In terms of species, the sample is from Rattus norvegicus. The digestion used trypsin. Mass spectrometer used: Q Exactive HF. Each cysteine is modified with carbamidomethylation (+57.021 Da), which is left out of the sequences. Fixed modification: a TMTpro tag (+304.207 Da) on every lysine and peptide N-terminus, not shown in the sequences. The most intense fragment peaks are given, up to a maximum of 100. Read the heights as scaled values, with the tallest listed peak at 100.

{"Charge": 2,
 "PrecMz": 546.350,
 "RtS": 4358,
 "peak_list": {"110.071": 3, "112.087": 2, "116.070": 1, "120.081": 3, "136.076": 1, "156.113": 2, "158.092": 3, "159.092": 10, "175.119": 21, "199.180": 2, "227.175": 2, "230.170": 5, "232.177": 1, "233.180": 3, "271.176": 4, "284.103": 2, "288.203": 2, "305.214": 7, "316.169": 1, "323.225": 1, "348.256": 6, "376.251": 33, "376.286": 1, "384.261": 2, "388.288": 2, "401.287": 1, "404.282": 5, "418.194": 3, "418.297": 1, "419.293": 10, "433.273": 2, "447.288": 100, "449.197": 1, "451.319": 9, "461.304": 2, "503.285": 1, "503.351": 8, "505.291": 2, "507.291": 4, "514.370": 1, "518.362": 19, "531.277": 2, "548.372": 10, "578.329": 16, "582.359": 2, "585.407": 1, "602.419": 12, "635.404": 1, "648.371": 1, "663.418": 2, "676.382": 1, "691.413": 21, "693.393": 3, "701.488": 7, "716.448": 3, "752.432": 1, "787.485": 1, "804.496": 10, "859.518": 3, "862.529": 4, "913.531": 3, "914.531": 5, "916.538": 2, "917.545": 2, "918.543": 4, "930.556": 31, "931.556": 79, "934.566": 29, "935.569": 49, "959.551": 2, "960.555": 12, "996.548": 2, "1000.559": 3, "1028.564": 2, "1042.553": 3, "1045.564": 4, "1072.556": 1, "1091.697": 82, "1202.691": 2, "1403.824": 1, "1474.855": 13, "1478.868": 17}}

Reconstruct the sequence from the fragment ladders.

The neutral mass is 1090.685 Da for the 2+ precursor at m/z 546.350.

y series, reading in from the C-terminus, initial value water plus a proton (19.018):
y1 175.119: +156.101 = R
y2 288.203: +113.084 = L/I
y3 401.287: +113.084 = L/I
y4 514.370: +113.083 = L/I
y5 585.407: +71.037 = A
y6 716.448: +131.041 = M
Delta (MH+ - last y): 375.24 = A with the terminal +304.21

b ions in order from the N-terminus, measured from a proton (1.007):
b1 376.251: +375.244 = A with the terminal +304.21
b2 507.291: +131.040 = M
b3 578.329: +71.038 = A
b4 691.413: +113.084 = L/I
b5 804.496: +113.083 = L/I
From the final b ion to the whole peptide (MH+ minus water): 269.19 = perhaps L/I + R (order unknown)

The match is the peptide AMAILLR. Its calculated mass is 1090.686 Da. Caveat: nothing in these steps tells L from I.

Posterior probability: 99%
Peaks accounted for:
112.087 → immonium R-NH3
158.092 → y1-NH3
175.119 → y1
271.176 → y2-NH3
288.203 → y2
305.214 → cleaved tag
348.256 → a1
376.251 → b1
384.261 → y3-NH3
401.287 → y3
507.291 → b2
514.370 → y4
578.329 → b3
585.407 → y5
663.418 → a4
691.413 → b4
716.448 → y6
804.496 → b5
1091.697 → prec